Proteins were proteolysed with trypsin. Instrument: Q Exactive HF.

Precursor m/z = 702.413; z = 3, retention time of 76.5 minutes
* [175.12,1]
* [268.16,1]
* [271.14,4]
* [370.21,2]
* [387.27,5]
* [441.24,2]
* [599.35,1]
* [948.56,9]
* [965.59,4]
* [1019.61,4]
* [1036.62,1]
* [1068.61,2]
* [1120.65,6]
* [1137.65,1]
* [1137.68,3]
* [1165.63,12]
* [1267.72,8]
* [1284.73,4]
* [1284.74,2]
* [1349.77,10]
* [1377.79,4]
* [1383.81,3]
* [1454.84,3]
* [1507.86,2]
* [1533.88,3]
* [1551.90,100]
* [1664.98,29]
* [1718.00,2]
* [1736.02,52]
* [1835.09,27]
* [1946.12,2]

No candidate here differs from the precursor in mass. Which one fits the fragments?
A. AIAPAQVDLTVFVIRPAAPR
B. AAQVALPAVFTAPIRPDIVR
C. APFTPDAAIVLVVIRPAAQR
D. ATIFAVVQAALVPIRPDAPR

Option B: AAQVALPAVFTAPIRPDIVR.

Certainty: 99%
Identified fragments:
1551.90  y14
1736.02  y16
1664.98  y15
1835.09  y17
948.56  y8-17
1267.72  y11-17
1120.65  y10-17
387.27  y3
1019.61  y9-17
271.14  b3
965.59  y8
1533.88  y14-18
1454.84  y13
1383.81  y12
1137.68  y10
1284.74  y11
441.24  b5
1946.12  y18-17
370.21  b4
1718.00  y16-18
268.16  PAV internal
599.35  y5
175.12  y1
1036.62  y9